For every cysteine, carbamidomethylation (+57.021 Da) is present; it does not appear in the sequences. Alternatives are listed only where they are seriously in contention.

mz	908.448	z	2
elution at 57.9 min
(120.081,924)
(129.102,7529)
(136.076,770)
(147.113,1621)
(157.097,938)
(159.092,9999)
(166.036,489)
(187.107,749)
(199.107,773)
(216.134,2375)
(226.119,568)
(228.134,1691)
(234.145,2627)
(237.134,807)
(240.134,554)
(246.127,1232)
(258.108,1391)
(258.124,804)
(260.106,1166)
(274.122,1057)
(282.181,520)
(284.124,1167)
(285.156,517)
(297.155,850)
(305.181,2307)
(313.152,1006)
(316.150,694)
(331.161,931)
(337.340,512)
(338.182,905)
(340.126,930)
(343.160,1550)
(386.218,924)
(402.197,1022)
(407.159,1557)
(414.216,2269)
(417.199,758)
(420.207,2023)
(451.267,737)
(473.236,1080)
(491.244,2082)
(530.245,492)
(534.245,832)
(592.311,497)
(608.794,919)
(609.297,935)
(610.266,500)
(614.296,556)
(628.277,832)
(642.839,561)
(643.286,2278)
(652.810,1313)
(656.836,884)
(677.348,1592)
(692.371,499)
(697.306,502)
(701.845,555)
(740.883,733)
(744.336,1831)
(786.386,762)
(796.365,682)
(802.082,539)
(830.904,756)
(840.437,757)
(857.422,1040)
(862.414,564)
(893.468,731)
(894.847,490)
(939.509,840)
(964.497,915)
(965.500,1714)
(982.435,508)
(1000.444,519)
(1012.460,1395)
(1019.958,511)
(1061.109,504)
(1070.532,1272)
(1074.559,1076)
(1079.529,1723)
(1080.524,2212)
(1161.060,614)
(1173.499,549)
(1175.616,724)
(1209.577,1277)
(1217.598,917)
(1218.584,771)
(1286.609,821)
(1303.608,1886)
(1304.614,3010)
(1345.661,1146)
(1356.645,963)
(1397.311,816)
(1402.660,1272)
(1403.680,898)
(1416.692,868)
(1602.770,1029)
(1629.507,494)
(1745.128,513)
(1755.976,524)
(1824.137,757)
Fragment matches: imm. W at 159.092, a1 at 129.102, y13 isotope at 1304.614, y2 at 234.145, y2-18 at 216.134, y3 at 305.181, b3 at 414.216, y11 isotope at 1080.524, y5 at 491.244, y4 at 420.207, y13 at 1303.608, y11 at 1079.529, b2 at 228.134, y1 at 147.113, y7 at 677.348, ADA internal at 258.108, y5-18 at 473.236, y4-18 at 402.197, b1 at 157.097, y12^2+ isotope at 609.297, SHD internal at 340.126, a3 at 386.218, y12^2+ at 608.794, y10 at 964.497, AW internal at 258.124, VS internal at 187.107, y14^2+ at 701.845
First choice: [Carbamyl]-LAWVSHDSTVSVADASK - 99%
Modifications: carbamylation on the N-terminus; Explained intensity: 48%; Neutral mass: 1814.881 Da

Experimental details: The sample was taken from Homo sapiens. Sample conditions: clinical group: histologically normal; time: fetal; material: ovary; extract: basic reversed-phase peptide fractionation; method: basic reversed-phase fractionation, LTQ Orbitrap Elite; fraction: 21. The proteins underwent trypsin digestion. MS/MS fragmentation: HCD.